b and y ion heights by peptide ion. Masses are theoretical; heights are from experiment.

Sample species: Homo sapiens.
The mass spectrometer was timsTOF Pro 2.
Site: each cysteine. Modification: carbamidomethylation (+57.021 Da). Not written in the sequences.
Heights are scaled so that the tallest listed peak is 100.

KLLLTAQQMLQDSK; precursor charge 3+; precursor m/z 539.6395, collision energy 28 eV
349.172:43% "y3"
477.230:10% "y4"
590.314:46% "y5"
721.355:100% "y6"
768.498:21% "b7"
1027.597:40% "b9"

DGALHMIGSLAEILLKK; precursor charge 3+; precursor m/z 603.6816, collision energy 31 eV
388.292:53% "y3"
441.711:40% "b9++"
494.236:37% "b5"
501.376:22% "y4"
614.460:31% "y5"
625.276:22% "b6"
726.934:100% "y13++"
738.360:62% "b7"
743.503:60% "y6"
795.382:50% "b8"
814.540:50% "y7"
882.414:31% "b9"
927.624:9% "y8"
1071.677:8% "y10"
1315.802:8% "y12"

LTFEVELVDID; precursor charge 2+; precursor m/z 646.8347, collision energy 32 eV
461.224:43% "y4"
491.250:38% "b4"
590.318:73% "b5"
703.351:21% "y6"
719.361:100% "b6"
931.513:48% "b8"
1046.540:20% "b9"

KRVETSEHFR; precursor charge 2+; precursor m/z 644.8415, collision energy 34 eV
459.246:100% "y3"
675.321:57% "y5"
776.369:97% "y6"
830.437:74% "b7"
1004.480:31% "y8"

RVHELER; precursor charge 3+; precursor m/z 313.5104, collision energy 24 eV
393.236:40% "b3"
417.246:100% "y3"
522.278:93% "b4"
546.288:66% "y4"
683.347:38% "y5"

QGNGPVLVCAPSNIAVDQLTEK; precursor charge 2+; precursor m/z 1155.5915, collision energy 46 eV
377.203:33% "y3"
553.273:61% "b6"
618.346:41% "y5"
666.357:18% "b7"
733.373:75% "y6"
765.425:16% "b8"
832.441:34% "y7"
903.478:18% "y8"
925.456:38% "b9"
996.493:82% "b10"
1314.690:39% "y12"
1385.727:100% "y13"
1407.705:16% "b14"
1545.758:100% "y14"
1692.837:95% "b17"

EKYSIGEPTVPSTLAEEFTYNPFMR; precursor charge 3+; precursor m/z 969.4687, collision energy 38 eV
538.255:27% "y8++"
550.281:12% "y4"
664.324:46% "y5"
667.298:35% "y10++"
807.388:70% "b7"
827.387:60% "y6"
901.925:43% "y15++"
916.452:100% "b17++"
928.435:14% "y7"
951.459:84% "y16++"
989.986:67% "b18++"
1050.509:16% "y18++"
1075.503:14% "y8"
1104.557:13% "b10"
1333.588:41% "y10"
1404.625:14% "y11"
1502.774:29% "b14"

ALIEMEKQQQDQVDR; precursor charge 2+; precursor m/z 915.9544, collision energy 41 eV
298.213:100% "b3"
427.255:96% "b4"
517.273:31% "y4"
558.296:60% "b5"
632.300:14% "y5"
888.417:49% "y7"
943.492:63% "b8"
1016.476:56% "y8"
1144.571:67% "y9"
1314.636:33% "b11"
1404.654:15% "y11"
1656.790:71% "b14"

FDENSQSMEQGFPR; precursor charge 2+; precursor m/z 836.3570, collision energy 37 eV
263.103:58% "b2"
272.172:70% "y2"
392.145:30% "b3"
419.240:11% "y3"
476.262:46% "y4"
506.188:49% "b4"
593.220:61% "b5"
604.320:60% "y5"
733.363:61% "y6"
808.311:24% "b7"
864.403:100% "y7"
951.435:52% "y8"
1079.494:28% "y9"
1166.526:25% "y10"
1196.452:30% "b10"
1253.474:11% "b11"
1280.569:12% "y11"

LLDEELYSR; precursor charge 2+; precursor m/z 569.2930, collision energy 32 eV
342.202:53% "b3"
425.214:29% "y3"
471.245:30% "b4"
538.298:40% "y4"
667.341:100% "y5"
796.384:37% "y6"
876.435:30% "b7"
911.411:56% "y7"
1024.495:33% "y8"

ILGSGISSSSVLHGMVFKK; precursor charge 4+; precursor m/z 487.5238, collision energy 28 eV
480.278:54% "y8++"
521.345:12% "y4"
628.366:24% "b7"
709.407:59% "y6"
846.465:100% "y7"
959.549:47% "y8"
1145.650:31% "y10"

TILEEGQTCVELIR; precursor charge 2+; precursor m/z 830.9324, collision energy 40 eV
328.223:45% "b3"
457.266:60% "b4"
530.330:54% "y4"
643.330:13% "b6"
789.429:100% "y6"
890.476:42% "y7"
1075.556:40% "y9"
1204.599:13% "y10"
1333.642:13% "y11"